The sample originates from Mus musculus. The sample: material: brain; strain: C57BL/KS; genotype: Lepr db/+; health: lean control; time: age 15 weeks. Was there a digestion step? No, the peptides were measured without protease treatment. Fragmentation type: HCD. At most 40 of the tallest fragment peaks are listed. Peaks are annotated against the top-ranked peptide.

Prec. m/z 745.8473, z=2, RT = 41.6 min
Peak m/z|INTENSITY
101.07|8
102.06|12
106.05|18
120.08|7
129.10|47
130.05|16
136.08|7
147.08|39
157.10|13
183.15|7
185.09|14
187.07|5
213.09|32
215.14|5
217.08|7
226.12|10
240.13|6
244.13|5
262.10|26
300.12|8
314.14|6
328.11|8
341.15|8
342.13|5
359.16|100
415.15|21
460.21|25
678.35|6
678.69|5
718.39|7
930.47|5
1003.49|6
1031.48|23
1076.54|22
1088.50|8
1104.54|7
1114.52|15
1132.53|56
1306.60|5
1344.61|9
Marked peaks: y1 at 147.08, y2 at 262.10, y3 at 359.16, y4 at 460.21, y9 at 1076.54, y11 at 1306.60, b2 at 185.09, b3 at 300.12, b4 at 415.15, b9 at 1031.48, b10 at 1132.53, b12 at 1344.61, y1-NH3 at 130.05, y3-H2O at 341.15, y3-NH3 at 342.13, b10-H2O at 1114.52, a2 at 157.10, a9 at 1003.49, a10 at 1104.54, internal PD at 213.09, internal IT at 215.14, internal TPD at 314.14, internal PDD at 328.11, internal PSRYIT at 718.39, immonium Q at 101.07, immonium Y at 136.08
Ranking:
#1 SPDDPSRYITPDQ: 0.99
Mods: none
Chemical formula: C63H95N17O25
Taxon: Mus musculus
Residues whose order the peaks leave open: S1-P2, P5-I9